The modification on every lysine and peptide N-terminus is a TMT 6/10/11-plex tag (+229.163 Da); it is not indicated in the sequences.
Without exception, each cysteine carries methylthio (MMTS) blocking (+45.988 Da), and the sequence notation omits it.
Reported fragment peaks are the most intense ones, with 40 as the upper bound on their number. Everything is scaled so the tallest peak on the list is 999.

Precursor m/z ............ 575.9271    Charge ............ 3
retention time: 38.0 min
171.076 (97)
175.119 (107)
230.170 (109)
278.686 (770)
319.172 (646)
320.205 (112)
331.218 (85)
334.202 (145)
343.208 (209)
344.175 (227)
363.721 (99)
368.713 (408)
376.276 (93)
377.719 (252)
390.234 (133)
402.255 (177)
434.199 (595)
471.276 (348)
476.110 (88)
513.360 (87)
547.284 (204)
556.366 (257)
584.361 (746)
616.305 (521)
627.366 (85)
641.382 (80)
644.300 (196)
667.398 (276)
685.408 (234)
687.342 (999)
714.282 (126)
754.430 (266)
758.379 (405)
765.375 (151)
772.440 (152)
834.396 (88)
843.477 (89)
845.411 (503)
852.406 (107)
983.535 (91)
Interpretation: TAS(+79.97)LTSAAS(+79.97)IDGSR
How sure: very high, 99%
Modified residues: phosphorylation on S3 and phosphorylation on S9 | Precursor mass error: +0.5 ppm | Explained intensity: 63% | Protein: Protein NDRG2 (Ndrg2, Q9QYG0) | Observed mass: 1724.759 Da | Order not fixed by the main ion series: S3-A8, G12-S13
Peak annotations: y7-H3PO4 at 687.342, b4-H3PO4 at 584.361, y3 at 319.172, y4 at 434.199, y6-H3PO4 at 616.305, y9-H3PO4 at 845.411, y8-H3PO4 at 758.379, b3-H3PO4 at 471.276, b5-H3PO4 at 685.408, y7-H3PO4++ at 344.175, y5 at 547.284, b2 at 402.255, b6-H3PO4 at 772.440, b5-H2O at 765.375, y6 at 714.282, intact tag at 230.170, y1 at 175.119, b6-H2O at 852.406, b7-H3PO4 at 843.477, b1 at 331.218

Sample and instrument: Sample: Mus musculus. Recorded for this sample: strain: C57BL/6J; material: quadriceps muscle; extract: TiO2 phosphopeptide enrichment (acetyl-lysine flow-through); sex: male; mixed groups: young, aged, aged + Corylin, pooled reference. Proteolysis: trypsin. MS instrument: Orbitrap Fusion Lumos.